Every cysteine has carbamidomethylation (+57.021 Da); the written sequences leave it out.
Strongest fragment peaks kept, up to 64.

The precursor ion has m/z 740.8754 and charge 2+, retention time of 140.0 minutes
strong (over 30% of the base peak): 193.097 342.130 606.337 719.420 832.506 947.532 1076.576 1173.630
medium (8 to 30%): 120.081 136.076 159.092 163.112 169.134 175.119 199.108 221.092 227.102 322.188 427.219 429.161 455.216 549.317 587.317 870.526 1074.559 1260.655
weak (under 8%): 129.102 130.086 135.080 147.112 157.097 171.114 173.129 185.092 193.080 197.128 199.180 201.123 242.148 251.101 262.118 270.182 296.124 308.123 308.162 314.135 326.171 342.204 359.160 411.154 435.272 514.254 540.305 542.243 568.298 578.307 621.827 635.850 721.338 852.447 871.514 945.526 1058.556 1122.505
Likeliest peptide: GYSPEDIIGNIFR, firm
Modifications: none
Elemental formula: C67H101N17O21
Protein's organism: Homo sapiens
Specificity: one end was not made by the enzyme
Fragment matches: 120.081 immonium F, 136.076 immonium Y, 157.097 internal-SP-CO, 171.114 internal-IG, 175.119 y1, 185.092 internal-SP, 193.097 a2, 199.108 internal-PE-CO, 221.092 b2, 227.102 internal-PE, 251.101 internal-YS, 296.124 internal-SPE-H2O, 308.123 b3, 314.135 internal-SPE, 322.188 y2, 342.130 internal-PED, 342.204 internal-DII, 429.161 internal-SPED, 435.272 y3, 455.216 internal-PEDI, 549.317 y4, 568.298 internal-PEDII, 578.307 y10-H2O++, 587.317 y10++, 606.337 y5, 621.827 y11-H2O++, 719.420 y6, 832.506 y7, 947.532 y8, 1058.556 y9-H2O, 1076.576 y9, 1173.630 y10, 1260.655 y11

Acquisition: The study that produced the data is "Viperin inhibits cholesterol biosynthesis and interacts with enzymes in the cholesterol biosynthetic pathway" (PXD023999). Biological source: Homo sapiens. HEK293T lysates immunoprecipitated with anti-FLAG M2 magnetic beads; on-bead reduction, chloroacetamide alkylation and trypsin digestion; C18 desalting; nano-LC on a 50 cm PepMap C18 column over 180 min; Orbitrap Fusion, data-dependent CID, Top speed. Sample details: strain: HEK293T; material: cells; genotype: 3x-FLAG-viperin overexpression; treatment: anti-FLAG pull-down; extract: anti-FLAG immunoprecipitation. The proteins had been digested by trypsin. MS2 spectra: HCD, acquired on Orbitrap Fusion.